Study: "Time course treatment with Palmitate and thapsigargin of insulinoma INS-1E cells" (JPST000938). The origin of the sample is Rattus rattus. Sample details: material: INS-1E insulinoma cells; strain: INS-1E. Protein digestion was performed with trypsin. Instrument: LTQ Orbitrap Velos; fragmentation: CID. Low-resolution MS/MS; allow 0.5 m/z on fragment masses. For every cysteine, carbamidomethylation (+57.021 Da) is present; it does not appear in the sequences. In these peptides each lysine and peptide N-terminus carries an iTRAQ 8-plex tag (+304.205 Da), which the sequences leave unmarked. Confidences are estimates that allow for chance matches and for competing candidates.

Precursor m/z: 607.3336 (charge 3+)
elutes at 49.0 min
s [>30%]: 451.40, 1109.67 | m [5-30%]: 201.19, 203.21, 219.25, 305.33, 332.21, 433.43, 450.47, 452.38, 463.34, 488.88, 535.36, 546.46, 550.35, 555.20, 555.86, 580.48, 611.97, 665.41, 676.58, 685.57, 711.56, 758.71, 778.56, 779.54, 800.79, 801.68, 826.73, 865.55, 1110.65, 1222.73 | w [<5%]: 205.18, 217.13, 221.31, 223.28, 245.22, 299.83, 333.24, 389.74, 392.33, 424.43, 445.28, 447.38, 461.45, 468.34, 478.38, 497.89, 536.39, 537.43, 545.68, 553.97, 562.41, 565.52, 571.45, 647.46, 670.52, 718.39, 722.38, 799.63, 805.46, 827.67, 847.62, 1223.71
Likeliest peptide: SASDLSEDLFK
Confidence in the match: 0.99
Other contenders: none
Modifications: only the fixed ones
Formula: C66[13C]14H130N18[15N]2O27
Share of listed intensity explained: 64%
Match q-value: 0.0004
Precursor neutral mass: 1818.979 Da
Order taken from the database: none
Interpreted peaks: 451.40 y1, 299.83 y2++, 711.56 y3, 826.73 y4, 478.38 y5++, 392.33 b1, 463.34 b2, 550.35 b3, 665.41 b4, 778.56 b5, 865.55 b6, 497.89 b7++, 1109.67 b8, 555.20 b8++, 1222.73 b9, 611.97 b9++, 685.57 b10++, 580.48 y2-H2O, 647.46 b4-H2O, 488.88 b7-H2O++, 546.46 b8-H2O++, 452.38 y1 iso1, 779.54 b5 iso1, 827.67 y4 iso1, 1110.65 b8 iso1, 1223.71 b9 iso1